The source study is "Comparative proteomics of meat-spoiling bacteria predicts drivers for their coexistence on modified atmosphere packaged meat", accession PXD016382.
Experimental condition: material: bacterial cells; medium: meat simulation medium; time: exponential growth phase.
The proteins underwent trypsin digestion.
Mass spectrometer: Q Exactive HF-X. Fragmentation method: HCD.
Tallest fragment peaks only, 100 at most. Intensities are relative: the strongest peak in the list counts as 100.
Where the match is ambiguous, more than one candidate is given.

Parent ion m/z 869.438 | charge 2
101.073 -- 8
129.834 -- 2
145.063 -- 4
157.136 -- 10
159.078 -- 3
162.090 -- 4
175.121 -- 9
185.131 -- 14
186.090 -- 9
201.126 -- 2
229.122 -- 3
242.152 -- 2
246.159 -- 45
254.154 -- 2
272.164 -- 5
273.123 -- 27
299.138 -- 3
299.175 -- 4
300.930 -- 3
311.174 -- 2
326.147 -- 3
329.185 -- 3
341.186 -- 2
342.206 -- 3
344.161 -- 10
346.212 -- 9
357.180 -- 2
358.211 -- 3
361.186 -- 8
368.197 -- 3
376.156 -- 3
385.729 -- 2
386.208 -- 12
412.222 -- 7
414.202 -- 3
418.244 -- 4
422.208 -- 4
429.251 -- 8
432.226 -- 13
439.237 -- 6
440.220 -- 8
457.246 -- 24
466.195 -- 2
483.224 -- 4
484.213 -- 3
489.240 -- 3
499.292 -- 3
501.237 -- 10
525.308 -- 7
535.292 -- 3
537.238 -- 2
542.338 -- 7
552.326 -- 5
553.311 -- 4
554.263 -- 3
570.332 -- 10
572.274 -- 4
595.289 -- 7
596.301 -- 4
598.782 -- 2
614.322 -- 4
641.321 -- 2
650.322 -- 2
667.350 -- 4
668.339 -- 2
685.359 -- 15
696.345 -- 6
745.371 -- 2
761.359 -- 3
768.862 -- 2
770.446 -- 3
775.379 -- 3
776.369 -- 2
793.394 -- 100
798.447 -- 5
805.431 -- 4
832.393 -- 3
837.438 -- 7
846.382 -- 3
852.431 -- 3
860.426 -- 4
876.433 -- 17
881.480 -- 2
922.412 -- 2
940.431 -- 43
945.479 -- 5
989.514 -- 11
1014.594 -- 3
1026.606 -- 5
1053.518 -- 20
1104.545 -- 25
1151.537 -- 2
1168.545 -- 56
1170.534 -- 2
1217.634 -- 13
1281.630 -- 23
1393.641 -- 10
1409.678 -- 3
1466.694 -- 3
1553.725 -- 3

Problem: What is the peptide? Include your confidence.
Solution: LASGQIDIM[Oxidation]PTYADAR
Certainty: 99%

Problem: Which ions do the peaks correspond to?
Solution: y7 at 793.394, y10 at 1168.545, y2 at 246.159, y8 at 940.431, int. SGQ at 273.123, y10-CH4SO at 1104.545, b5 at 457.246, y11 at 1281.630, y9 at 1053.518, y8-CH4SO at 876.433, b7 at 685.359, b2 at 185.131, y11-CH4SO at 1217.634, y4 at 432.226, int. SGQI at 386.208, y9-CH4SO at 989.514, a2 at 157.136, y3-NH3 at 344.161, b6 at 570.332, int. GQ at 186.090, y1 at 175.121, a5 at 429.251, imm Q at 101.073, y3 at 361.186, b5-NH3 at 440.220, y5 at 595.289, precursor-CH4SO(2+) at 837.438, a6 at 542.338, b5-H2O at 439.237, y6 at 696.345, b3 at 272.164, b8 at 798.447, b9 at 945.479, b6-H2O at 552.326, b7-H2O at 667.350, int. GQI at 299.175, int. SG at 145.063, precursor-H2O(2+) at 860.426, a8 at 770.446, int. ID at 229.122, int. IDIM[Oxidation] at 489.240, int. GQID at 414.202, int. DIM[Oxidation] at 376.156, b4 at 329.185, y12 at 1409.678, int. AS at 159.078, y7-H2O at 775.379, int. IDI at 342.206, y11(2+) at 641.321, b9-CH4SO at 881.480, y7-NH3 at 776.369, int. QI at 242.152, b7-NH3 at 668.339, y14-NH3(2+) at 768.862, y8-H2O at 922.412, int. ID-CO at 201.126, int. QID at 357.180, b4-H2O at 311.174, b3-H2O at 254.154

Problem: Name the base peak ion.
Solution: The ion y7 accounts for m/z 793.394: the last 7 residues (PTYADAR), charge 1+.